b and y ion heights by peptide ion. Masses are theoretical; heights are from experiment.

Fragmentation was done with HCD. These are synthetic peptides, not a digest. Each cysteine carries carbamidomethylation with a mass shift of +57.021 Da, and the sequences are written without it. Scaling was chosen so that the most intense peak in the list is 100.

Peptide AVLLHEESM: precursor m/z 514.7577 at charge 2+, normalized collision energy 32
150.058	100	y1
171.113	84	b2
237.090	54	y2
284.197	21	b3
397.281	4	b4
429.705	2	y7(2+)
495.176	4	y4
534.340	18	b5
632.234	73	y5
663.382	22	b6
745.319	27	y6
792.425	28	b7
858.403	69	y7
879.457	15	b8
957.471	5	y8

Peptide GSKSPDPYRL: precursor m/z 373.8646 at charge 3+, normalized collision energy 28
132.102	1	y1
145.061	4	b2
229.124	2	b5(2+)
273.156	9	b3
274.663	19	y4(2+)
286.637	1	b6(2+)
288.203	6	y2
360.188	27	b4
380.703	1	y6(2+)
451.266	36	y3
457.241	3	b5
548.319	100	y4
572.267	3	b6
663.346	2	y5
760.399	3	y6
847.431	2	y7

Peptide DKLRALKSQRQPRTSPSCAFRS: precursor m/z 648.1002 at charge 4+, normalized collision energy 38
106.050	100	y1
244.129	32	b2
409.219	29	y3
412.690	47	y7(2+)
480.257	47	y4
526.650	51	b13(3+)
598.865	28	b10(2+)
650.705	38	b17(3+)
662.894	33	b11(2+)
693.029	59	y18(3+)
697.336	65	y12(2+)
704.048	35	b18(3+)
727.319	67	y6
727.727	79	b19(3+)
776.750	63	b20(3+)
824.372	95	y7
1012.452	29	y9

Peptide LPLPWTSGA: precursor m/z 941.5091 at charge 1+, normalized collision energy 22
211.144	3	b2
421.281	2	b4
607.360	12	b5
618.288	100	y6
708.408	13	b6
731.372	12	y7
795.440	10	b7
828.425	12	y8
852.461	7	b8

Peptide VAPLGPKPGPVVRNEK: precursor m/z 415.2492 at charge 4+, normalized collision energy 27
147.113	2	y1
171.113	11	b2
268.166	2	b3
276.155	1	y2
332.526	3	y9(3+)
372.722	26	y6(2+)
421.248	2	y7(2+)
426.582	8	y12(3+)
449.759	1	y8(2+)
464.277	9	y13(3+)
496.628	100	y14(3+)
498.285	10	y9(2+)
520.307	30	y15(3+)
546.299	1	y4
562.333	1	y10(2+)
610.859	4	y11(2+)
639.370	23	y12(2+)
645.368	2	y5
695.912	14	y13(2+)
744.436	1	y6
744.438	1	y14(2+)
841.489	1	y7
898.510	1	y8
995.563	4	y9

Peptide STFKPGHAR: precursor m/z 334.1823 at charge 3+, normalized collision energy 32
175.119	50	y1
189.087	5	b2
192.111	5	y3(2+)
220.622	3	y4(2+)
246.156	12	y2
269.148	19	y5(2+)
333.196	7	y6(2+)
383.215	5	y3
440.236	20	y4
537.289	100	y5
618.325	19	b6
665.384	4	y6

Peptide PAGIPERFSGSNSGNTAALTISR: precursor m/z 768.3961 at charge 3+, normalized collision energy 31
169.097	14	b2
175.119	4	y1
226.119	38	b3
339.203	20	b4
361.203	2	b7(2+)
476.283	6	y4
589.367	8	y5
660.404	19	y6
731.441	17	y7
736.350	9	b15(2+)
832.489	9	y8
946.532	6	y9
982.993	100	y19(2+)
1003.553	6	y10
1039.535	3	y20(2+)
1068.046	23	y21(2+)
1090.585	3	y11
1103.564	17	y22(2+)
1213.596	3	b12

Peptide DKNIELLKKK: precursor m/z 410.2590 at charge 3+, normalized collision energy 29
147.113	23	y1
202.155	3	y3(2+)
244.129	26	b2
258.697	16	y4(2+)
275.208	29	y2
300.653	9	b5(2+)
315.239	40	y5(2+)
358.172	21	b3
379.760	9	y6(2+)
403.303	43	y3
436.302	20	y7(2+)
471.256	41	b4
493.324	100	y8(2+)
516.387	56	y4
541.832	13	b9(2+)
557.371	8	y9(2+)
600.299	38	b5
629.471	47	y5
713.383	17	b6
758.513	28	y6
826.467	4	b7
871.598	2	y7
954.562	1	b8

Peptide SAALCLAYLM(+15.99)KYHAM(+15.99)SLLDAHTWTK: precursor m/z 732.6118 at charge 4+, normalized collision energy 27
147.113	15	y1
159.076	90	b2
230.114	100	b3
248.160	8	y2
336.677	6	y5(2+)
343.198	25	b4
372.195	46	y6(2+)
434.240	10	y3
503.228	8	b5
535.287	14	y4
616.312	9	b6
655.650	6	y16(3+)
659.827	16	y11(2+)
672.346	10	y5
687.349	8	b7
693.345	70	y17(3+)
695.345	9	y12(2+)
743.383	21	y6
747.699	19	y18(3+)
771.378	56	y19(3+)
809.073	45	y20(3+)
845.406	7	y14(2+)
850.413	9	b8
858.410	16	y7
862.417	96	y21(3+)
900.111	45	y22(3+)
922.431	8	b16(2+)
923.790	72	y23(3+)
971.495	10	y8
982.971	14	y16(2+)
1039.514	12	y17(2+)
1093.028	12	b19(2+)
1121.045	13	y18(2+)
1156.564	13	y19(2+)

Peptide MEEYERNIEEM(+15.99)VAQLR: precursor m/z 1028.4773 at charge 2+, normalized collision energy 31
175.119	100	y1
261.090	38	b2
288.203	16	y2
390.133	42	b3
416.262	26	y3
487.299	27	y4
586.367	21	y5
662.280	23	b10(2+)
687.862	32	y11(2+)
733.403	21	y6
833.914	22	y13(2+)
838.340	40	b6
898.436	51	y14(2+)
991.488	15	y8
1065.467	20	b8
1194.510	50	b9
1218.615	22	y10
1323.552	52	b10
1640.693	18	b13
1881.836	13	b15

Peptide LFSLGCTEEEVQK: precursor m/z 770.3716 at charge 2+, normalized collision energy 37
147.113	17	y1
261.160	100	b2
275.171	35	y2
348.192	53	b3
374.240	36	y3
461.276	1	b4
503.282	28	y4
511.727	2	y8(2+)
518.297	1	b5
596.779	1	y10(2+)
632.325	25	y5
761.368	16	y6
862.415	25	y7
1022.446	11	y8
1079.467	48	y9
1192.551	9	y10
1279.583	17	y11
1426.652	1	y12

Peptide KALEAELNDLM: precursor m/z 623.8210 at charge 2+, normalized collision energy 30
150.058	37	y1
200.139	2	b2
263.142	12	y2
313.223	7	b3
321.676	1	b6(2+)
378.169	1	y3
378.219	1	b7(2+)
435.240	4	b8(2+)
442.266	10	b4
492.212	1	y4
492.753	22	b9(2+)
513.303	10	b5
549.295	1	b10(2+)
605.296	1	y5
642.346	24	b6
755.430	23	b7
869.473	10	b8
984.500	100	b9
1097.584	17	b10